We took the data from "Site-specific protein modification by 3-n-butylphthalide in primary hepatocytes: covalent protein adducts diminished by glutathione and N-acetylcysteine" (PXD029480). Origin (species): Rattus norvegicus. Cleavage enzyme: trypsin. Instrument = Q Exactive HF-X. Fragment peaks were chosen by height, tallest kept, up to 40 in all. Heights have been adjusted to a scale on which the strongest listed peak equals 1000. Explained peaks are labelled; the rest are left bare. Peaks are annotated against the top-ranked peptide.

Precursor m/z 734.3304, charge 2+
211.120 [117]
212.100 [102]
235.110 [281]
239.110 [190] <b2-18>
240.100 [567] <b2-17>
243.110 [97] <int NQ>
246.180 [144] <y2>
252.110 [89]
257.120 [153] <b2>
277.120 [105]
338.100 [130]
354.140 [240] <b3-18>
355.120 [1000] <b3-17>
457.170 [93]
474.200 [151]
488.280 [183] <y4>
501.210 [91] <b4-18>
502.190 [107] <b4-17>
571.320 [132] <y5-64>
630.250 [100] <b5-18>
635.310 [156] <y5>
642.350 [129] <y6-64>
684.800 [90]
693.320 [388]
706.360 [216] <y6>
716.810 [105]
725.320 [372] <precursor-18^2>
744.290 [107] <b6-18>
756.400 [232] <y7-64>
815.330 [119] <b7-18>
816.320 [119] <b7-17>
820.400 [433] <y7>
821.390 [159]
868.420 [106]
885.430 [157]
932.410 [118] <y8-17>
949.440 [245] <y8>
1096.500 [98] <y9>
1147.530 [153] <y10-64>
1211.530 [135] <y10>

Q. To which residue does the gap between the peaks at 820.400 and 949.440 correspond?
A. Difference 129.040, in line with glutamate (E) (residue mass 129.043).

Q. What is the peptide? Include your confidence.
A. QQDFENAM[Oxidation]NQVK (99%)

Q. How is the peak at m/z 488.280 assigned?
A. At m/z 488.280: y4, corresponding to the last 4 residues (NQVK), charge 1+.